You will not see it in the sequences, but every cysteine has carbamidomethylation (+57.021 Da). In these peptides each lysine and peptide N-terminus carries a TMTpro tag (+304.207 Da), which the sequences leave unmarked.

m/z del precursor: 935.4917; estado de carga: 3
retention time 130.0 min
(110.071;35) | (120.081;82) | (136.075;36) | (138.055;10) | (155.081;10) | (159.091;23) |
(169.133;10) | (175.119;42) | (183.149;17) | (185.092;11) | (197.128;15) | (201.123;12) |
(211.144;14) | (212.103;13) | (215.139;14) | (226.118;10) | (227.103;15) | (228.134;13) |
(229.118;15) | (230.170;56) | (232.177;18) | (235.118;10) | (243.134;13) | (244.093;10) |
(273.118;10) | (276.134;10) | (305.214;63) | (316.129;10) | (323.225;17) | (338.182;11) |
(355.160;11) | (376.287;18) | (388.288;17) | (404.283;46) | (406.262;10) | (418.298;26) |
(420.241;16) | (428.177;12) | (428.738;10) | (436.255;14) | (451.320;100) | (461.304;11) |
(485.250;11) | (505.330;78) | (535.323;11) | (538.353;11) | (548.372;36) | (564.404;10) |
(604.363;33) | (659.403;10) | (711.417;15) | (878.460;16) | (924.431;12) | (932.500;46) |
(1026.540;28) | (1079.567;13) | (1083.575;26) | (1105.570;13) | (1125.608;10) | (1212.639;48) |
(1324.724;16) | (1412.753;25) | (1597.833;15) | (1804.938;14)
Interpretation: VTPGTGDFQGQSISVWELLFYR
Conf.: 0.99
Formula: C124[13C]7H195N29[15N]2O37
Calculated monoisotopic mass: 2803.4506 Da
Precursor error: +1.0 ppm
Bond coverage: 14 of 21
Protein match: Epiplakin (Eppk1, Q8R0W0)
Taxon: Mus musculus
Stretches of unproven order: P3-G4, T5-D7, G10-Q11, S12-I13, W16-E17
Assigned peaks: 120.081 is immonium F, 136.075 is immonium Y, 155.081 is internal PG, 159.091 is immonium W, 175.119 is y1, 201.123 is internal SI, 215.139 is internal EL-CO, 243.134 is internal EL, 273.118 is internal GQS, 276.134 is internal FQ, 305.214 is whole tag, 316.129 is internal WE, 338.182 is y2, 376.287 is a1, 404.283 is b1, 428.177 is internal PGTGD, 485.250 is y3, 505.330 is b2, 659.403 is b4, 711.417 is y5, 932.500 is b7, 1026.540 is y7, 1079.567 is b8, 1125.608 is y8, 1212.639 is y9, 1412.753 is y11, 1597.833 is y13

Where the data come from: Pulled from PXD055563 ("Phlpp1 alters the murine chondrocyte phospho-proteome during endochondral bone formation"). Species sampled: Mus musculus. The sample: material: chondrocytes; extract: total protein (unenriched); fraction: 06. The digest was prepared with trypsin. The mass spectrometer was Orbitrap Fusion Lumos.